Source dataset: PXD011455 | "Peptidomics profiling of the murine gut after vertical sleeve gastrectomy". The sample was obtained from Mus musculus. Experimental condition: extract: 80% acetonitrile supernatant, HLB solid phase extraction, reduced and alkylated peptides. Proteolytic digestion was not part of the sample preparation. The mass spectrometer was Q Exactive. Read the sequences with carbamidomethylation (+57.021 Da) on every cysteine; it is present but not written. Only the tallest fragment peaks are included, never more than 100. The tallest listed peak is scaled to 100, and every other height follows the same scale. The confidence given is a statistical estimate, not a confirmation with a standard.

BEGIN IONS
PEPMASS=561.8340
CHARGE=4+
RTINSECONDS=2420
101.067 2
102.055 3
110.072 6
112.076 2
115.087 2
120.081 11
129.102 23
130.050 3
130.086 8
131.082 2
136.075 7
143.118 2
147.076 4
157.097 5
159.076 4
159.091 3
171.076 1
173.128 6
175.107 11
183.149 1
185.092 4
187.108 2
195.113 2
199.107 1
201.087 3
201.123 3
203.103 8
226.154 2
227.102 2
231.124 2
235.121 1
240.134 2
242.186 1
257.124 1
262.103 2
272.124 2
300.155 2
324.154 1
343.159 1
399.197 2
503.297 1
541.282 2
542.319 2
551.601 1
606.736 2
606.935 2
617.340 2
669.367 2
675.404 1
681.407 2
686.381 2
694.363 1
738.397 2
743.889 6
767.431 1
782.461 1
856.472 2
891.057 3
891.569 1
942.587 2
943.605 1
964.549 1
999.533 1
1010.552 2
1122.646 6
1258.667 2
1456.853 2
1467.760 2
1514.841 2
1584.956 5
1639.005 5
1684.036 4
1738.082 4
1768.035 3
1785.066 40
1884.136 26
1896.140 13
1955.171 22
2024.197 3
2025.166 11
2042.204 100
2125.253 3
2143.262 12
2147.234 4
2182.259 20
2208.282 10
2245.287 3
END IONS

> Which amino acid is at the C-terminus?
Glutamine (Q)

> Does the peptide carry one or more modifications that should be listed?
No, none.

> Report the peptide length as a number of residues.
Peptide length = 20 residues.

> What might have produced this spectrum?
TTSAVTVKSAIRRLKELKDQ
Confidence: near certain

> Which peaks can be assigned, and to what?
2042.20: y18; 1785.07: y15; 1884.14: y16; 1955.17: y17; 2143.26: y19; 2025.17: y18-NH3; 175.11: a2; 203.10: b2; 173.13: int. VT-CO; 1584.96: y13; 147.08: y1; 159.08: int. SA; 185.09: b2-H2O; 2125.25: y19-H2O; 201.12: int. VT; 130.05: y1-NH3; 2024.20: y18-H2O; 102.06: imm. E; 1768.04: y15-NH3; 681.41: y18+++; 1456.85: y12; 856.47: y7-NH3; 262.10: y2; 131.08: int. SA-CO; 272.12: b3-H2O; 242.19: int. LK; 343.16: b4-H2O

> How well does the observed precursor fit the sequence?
The theoretical m/z is 561.8313, which gives an error of +4.8 ppm.

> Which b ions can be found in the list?
b2.

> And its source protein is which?
Large ribosomal subunit protein eL43 (Rpl37a, P61514), residues 73 to 92.